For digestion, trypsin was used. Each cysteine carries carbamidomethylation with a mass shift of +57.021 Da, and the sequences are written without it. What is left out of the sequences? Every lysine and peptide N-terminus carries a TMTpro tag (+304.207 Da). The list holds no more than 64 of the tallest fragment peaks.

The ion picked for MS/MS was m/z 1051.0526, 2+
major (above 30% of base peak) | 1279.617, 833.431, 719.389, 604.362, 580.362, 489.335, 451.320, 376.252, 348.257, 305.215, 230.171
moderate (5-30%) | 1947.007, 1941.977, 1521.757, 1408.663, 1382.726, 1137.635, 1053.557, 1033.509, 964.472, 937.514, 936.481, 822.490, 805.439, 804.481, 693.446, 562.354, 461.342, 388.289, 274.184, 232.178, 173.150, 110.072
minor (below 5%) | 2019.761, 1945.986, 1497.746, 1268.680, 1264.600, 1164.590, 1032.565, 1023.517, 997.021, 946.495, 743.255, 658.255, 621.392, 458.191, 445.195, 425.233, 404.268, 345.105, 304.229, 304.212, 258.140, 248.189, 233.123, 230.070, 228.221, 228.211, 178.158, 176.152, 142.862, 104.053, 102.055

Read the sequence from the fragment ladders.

Precursor: m/z 1051.0526; charge: 2+; neutral mass: 2100.091 Da.

y ladder (C-terminus first), start = water + proton (19.018):
y1 451.320: +432.302 = K(+304.21)
y2 580.362: +129.042 = E
y3 693.446: +113.084 = L/I
y4 822.490: +129.044 = E
y5 937.514: +115.024 = D
y7 1137.635: +200.121 = perhaps L/I + S, or T + V (order unknown)
y8 1268.680: +131.045 = M
y9 1382.726: +114.046 = N
y10 1497.746: +115.020 = D
Remaining mass between the last y ion and MH+: 603.35 = perhaps L/I + W, after taking off the terminal +304.21 (order unknown)

Beginning at a proton (1.007), read the b ions from the N-terminus:
b1 376.252: +375.245 = A with the terminal +304.21
b2 489.335: +113.083 = L/I
b3 604.362: +115.027 = D
b4 719.389: +115.027 = D
b5 833.431: +114.042 = N
b6 964.472: +131.041 = M
b8 1164.590: +200.118 = perhaps L/I + S, or T + V (order unknown)
b9 1279.617: +115.027 = D
b10 1408.663: +129.046 = E
b11 1521.757: +113.094 = L/I
Mass difference, last b ion to MH+ minus H2O: 561.33 = perhaps E + K(+304.21) (order unknown)

Result: ALDDNM[gap 200.118]DELEK, incomplete where a mass is shown. Read L as L or I.

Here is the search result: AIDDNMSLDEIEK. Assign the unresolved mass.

200.118: SL, 200.116 by calculation
Whole peptide: calculated 2100.091 Da, measured 2100.091.

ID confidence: 0.99
Ions assigned: 451.320 is y1; 580.362 is y2; 693.446 is y3; 822.490 is y4; 937.514 is y5; 1137.635 is y7; 1268.680 is y8; 1382.726 is y9; 1497.746 is y10; 376.252 is b1; 489.335 is b2; 604.362 is b3; 719.389 is b4; 833.431 is b5; 964.472 is b6; 1164.590 is b8; 1279.617 is b9; 1408.663 is b10; 1521.757 is b11; 562.354 is y2-H2O; 804.481 is y4-H2O; 348.257 is a1; 461.342 is a2; 805.439 is a5; 936.481 is a6; 345.105 is internal-DDN; 445.195 is internal-SLDE; 458.191 is internal-IDDN; 102.055 is immonium E; 104.053 is immonium M; 305.215 is cleaved tag